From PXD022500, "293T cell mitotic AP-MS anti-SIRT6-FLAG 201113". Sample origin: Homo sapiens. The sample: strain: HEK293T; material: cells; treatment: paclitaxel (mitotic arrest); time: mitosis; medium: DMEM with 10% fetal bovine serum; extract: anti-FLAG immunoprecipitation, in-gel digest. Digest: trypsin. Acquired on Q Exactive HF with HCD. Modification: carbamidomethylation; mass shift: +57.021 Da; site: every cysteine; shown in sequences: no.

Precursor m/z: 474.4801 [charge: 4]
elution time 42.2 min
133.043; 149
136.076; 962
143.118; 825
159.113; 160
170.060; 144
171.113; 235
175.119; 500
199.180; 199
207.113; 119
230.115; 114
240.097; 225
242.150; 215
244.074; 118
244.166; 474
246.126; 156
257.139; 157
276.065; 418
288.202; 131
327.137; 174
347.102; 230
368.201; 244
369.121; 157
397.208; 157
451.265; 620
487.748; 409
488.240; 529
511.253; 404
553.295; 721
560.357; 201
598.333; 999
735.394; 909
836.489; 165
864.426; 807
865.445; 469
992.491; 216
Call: AVACDCLLQEHFYLR [99%]
Modified residues: only the fixed ones; Chemical formula: C83H127N23O24S2; Explained intensity: 72%; Backbone bonds with an ion: 10 of 14; Protein match: Large ribosomal subunit protein mL65 (MRPS30, Q9NP92); Precursor neutral mass: 1893.891 Da
Fragment matches: imm. C(cam) (133.04); imm. Y (136.08); a2 (143.12); b2 (171.11); y1 (175.12); b3 (242.15); int(CD) (276.07); y2 (288.20); int(ACD) (347.10); y5++ (368.20); y3 (451.27); y7-H2O++ (487.75); y7-NH3++ (488.24); y8++ (553.30); y4 (598.33); y5 (735.39); y6 (864.43); y7 (992.49)